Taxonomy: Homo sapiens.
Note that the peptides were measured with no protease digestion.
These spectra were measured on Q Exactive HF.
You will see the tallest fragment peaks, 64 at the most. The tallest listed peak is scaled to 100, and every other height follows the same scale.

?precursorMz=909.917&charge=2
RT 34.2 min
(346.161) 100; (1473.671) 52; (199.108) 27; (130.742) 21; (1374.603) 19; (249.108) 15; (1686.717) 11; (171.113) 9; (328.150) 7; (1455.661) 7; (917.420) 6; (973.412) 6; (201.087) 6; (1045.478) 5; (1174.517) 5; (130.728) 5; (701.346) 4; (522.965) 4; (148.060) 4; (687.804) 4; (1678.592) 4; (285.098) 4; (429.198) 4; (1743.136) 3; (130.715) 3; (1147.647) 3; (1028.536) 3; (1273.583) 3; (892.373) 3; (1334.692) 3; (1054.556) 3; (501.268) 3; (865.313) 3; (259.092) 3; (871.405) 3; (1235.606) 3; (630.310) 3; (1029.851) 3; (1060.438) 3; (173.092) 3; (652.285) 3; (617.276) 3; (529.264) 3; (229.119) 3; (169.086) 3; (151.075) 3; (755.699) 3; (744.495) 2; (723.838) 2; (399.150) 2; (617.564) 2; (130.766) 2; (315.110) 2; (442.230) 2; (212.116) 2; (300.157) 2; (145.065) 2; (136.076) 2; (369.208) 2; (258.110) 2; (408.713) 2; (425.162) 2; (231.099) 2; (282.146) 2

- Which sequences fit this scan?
  AEVEQTDAESKDAVPTE, probability 0.99

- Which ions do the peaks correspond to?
  y1 148.060
internal AV 171.113
a2 173.092
internal PT 199.108
b2 201.087
internal EV 229.119
y2-H2O 231.099
y2 249.108
internal EQ 258.110
b3-H2O 282.146
b3 300.157
y3-H2O 328.150
y3 346.161
b4 429.198
b12++ 652.285
b13++ 687.804
b9 973.412
b10 1060.438
b13 1374.603
b14-H2O 1455.661
b14 1473.671

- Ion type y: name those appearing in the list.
  y1, y2 and y3.